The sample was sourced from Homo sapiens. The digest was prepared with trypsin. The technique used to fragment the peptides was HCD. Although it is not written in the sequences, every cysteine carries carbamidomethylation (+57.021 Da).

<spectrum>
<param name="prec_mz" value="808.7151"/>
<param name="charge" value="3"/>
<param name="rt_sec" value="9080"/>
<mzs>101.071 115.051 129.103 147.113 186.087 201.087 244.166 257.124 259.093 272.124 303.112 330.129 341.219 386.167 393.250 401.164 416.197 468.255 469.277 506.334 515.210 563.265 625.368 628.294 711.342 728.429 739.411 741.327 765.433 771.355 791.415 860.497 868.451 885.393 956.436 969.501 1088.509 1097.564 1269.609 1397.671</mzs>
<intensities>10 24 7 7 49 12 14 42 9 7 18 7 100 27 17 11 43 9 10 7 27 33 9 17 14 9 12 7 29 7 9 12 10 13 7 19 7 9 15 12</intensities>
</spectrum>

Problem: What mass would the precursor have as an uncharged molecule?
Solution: The expression (m/z − 1.00728) × 3 evaluates to 2423.123 Da.

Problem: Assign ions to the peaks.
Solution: y3 at 341.22; b2 at 186.09; b3 at 257.12; b4 at 386.17; b5 at 515.21; b1 at 115.05; y9 at 969.50; b6 at 628.29; y13 at 1269.61; y2 at 244.17; b8 at 885.39; y15 at 1397.67; internal AE at 201.09; y7 at 739.41; internal AAEE at 401.16; y8 at 868.45; immonium Q at 101.07; y4 at 469.28; y11 at 1097.56; y6 at 625.37; internal EE at 259.09; internal AEE at 330.13; y1-H2O at 129.10; y1 at 147.11; b9 at 956.44; internal AAE at 272.12

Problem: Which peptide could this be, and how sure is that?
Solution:
  (+43.01)-AAAEELQEAAGAGDGATENGVQPPK (confidence 0.99)

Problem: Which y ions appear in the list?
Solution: y1, y2, y3, y4, y6, y7, y8, y9, y11, y13 and y15.

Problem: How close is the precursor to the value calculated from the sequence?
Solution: With a calculated m/z of 808.7140, the error comes to +1.4 ppm.